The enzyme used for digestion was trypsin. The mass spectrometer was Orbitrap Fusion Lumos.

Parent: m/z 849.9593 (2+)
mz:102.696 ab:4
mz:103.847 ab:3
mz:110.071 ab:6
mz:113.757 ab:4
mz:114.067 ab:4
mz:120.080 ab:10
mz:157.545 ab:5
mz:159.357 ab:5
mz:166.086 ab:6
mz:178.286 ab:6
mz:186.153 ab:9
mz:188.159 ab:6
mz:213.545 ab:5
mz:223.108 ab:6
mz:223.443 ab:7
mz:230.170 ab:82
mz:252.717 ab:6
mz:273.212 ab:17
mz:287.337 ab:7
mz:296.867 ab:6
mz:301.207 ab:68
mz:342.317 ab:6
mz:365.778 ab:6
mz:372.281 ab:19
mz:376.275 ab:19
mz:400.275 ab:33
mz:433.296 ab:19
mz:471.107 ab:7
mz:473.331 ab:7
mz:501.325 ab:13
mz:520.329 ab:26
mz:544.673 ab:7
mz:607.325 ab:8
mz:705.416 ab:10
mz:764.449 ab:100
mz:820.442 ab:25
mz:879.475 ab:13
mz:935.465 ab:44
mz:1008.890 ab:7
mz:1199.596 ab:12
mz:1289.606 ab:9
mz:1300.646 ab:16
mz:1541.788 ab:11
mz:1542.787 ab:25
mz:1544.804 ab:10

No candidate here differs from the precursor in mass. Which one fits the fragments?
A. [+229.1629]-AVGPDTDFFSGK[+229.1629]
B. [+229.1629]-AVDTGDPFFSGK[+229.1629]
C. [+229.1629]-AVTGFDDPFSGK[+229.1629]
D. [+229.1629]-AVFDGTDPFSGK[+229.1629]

C, i.e. [+229.1629]-AVTGFDDPFSGK[+229.1629]. b and y ions with a match: 5 for A, 5 for B, 11 for C and 9 for D.

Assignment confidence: 99%
What each peak is:
y5 764.449
intact tag 230.170
b1 301.207
b7 935.465
b2 400.275
y3 520.329
b6 820.442
y1 376.275
y2 433.296
a2 372.281
a1 273.212
b3 501.325
y6 879.475
b5 705.416
immonium F 120.080
a3 473.331